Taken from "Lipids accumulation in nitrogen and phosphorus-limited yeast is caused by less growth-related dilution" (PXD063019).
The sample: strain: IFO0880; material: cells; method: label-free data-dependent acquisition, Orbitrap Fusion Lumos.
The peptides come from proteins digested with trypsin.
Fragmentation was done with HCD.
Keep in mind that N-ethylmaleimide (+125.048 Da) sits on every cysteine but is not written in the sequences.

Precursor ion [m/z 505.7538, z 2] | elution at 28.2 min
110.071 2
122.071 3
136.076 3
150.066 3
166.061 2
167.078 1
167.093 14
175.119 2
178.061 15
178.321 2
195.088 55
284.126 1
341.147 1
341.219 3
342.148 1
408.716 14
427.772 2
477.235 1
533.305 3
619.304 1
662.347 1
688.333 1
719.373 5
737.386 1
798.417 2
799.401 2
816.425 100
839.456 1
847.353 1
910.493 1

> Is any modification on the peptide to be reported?
No.

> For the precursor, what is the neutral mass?
Result 1009.493 Da; calc: (m/z − 1.00728) × 2.

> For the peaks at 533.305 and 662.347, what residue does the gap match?
Gap 129.042: glutamate (E), residue mass 129.043.

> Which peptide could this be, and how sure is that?
GHPGEGLTSR (confidence 0.99)

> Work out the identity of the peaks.
175.12 = y1; 533.31 = y5; 662.35 = y6; 719.37 = y7; 816.43 = y8; 408.72 = y8(2+); 195.09 = b2; 798.42 = y8-H2O; 799.40 = y8-NH3; 167.09 = a2; 284.13 = int(PGE); 341.15 = int(PGEG); 110.07 = immonium H

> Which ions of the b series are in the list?
b2.

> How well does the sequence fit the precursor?
-1.0 ppm, based on a calculated m/z of 505.7543.

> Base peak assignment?
m/z 816.425, ion y8, the last 8 residues (PGEGLTSR), charge 1+.